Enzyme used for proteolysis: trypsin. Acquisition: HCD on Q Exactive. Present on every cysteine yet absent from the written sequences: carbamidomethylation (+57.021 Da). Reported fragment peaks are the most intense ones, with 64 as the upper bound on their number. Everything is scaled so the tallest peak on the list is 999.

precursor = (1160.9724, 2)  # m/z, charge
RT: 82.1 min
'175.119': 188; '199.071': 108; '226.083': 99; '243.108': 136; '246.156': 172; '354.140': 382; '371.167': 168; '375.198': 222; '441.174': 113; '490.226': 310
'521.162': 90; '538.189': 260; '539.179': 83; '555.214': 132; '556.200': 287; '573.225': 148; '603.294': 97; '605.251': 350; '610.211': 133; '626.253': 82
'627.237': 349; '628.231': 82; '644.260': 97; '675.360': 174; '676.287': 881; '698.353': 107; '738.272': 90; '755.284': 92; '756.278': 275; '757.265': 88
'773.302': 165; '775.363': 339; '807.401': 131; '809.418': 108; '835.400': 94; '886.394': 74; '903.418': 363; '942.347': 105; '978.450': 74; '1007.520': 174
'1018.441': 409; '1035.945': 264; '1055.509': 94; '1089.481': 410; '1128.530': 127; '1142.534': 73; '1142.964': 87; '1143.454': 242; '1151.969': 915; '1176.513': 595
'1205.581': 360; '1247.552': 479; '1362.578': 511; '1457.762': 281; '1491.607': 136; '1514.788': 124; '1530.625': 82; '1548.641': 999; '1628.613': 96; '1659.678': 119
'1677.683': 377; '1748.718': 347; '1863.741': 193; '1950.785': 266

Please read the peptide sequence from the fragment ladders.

A neutral mass of 2319.930 Da follows from the precursor at m/z 1160.9724 with charge 2+.

We read the y series from the C-terminus, starting from water plus a proton (19.018):
y1 175.119: +156.101 = R
y2 246.156: +71.037 = A
y3 375.198: +129.042 = E
y4 490.226: +115.028 = D
y5 605.251: +115.025 = D
y6 676.287: +71.036 = A
y7 775.363: +99.076 = V
y8 903.418: +128.055 = Q
y9 1018.441: +115.023 = D
y10 1089.481: +71.040 = A
y11 1176.513: +87.032 = S
y12 1247.552: +71.039 = A
y13 1362.578: +115.026 = D
y14 1491.607: +129.029 = E
y15 1548.641: +57.034 = G
y16 1677.683: +129.042 = E
y17 1748.718: +71.035 = A
y18 1863.741: +115.023 = D
y19 1950.785: +87.044 = S
MH+ exceeds the last y ion by 370.15, corresponding to unidentified residues

We read the b series from the N-terminus, starting from a proton (1.007):
b2 243.108: +242.101 = perhaps N + Q (order unknown)
b3 371.167: +128.059 = Q
b5 573.225: +202.058 = perhaps A + M, or D + S (order unknown)
b6 644.260: +71.035 = A
b7 773.302: +129.042 = E

These singly charged ions give only part of the sequence: <gap 242.101>QSDAEGEDASADQVADDEAR.

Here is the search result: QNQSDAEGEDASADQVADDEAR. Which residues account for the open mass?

QN accounts for the 242.101 gap (calc. 242.102).
The peptide's calculated mass is 2319.932 Da.

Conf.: 0.99
Interpreted peaks:
175.119 → y1
226.083 → b2-NH3
243.108 → b2
246.156 → y2
354.140 → b3-NH3
371.167 → b3
375.198 → y3
441.174 → b4-NH3
490.226 → y4
555.214 → b5-H2O
556.200 → b5-NH3
573.225 → b5
605.251 → y5
626.253 → b6-H2O
627.237 → b6-NH3
644.260 → b6
676.287 → y6
756.278 → b7-NH3
773.302 → b7
775.363 → y7
886.394 → y8-NH3
903.418 → y8
942.347 → b9-NH3
1018.441 → y9
1089.481 → y10
1151.969 → prec-H2O^2
1176.513 → y11
1247.552 → y12
1362.578 → y13
1491.607 → y14
1530.625 → y15-H2O
1548.641 → y15
1628.613 → b16-NH3
1659.678 → y16-H2O
1677.683 → y16
1748.718 → y17
1863.741 → y18
1950.785 → y19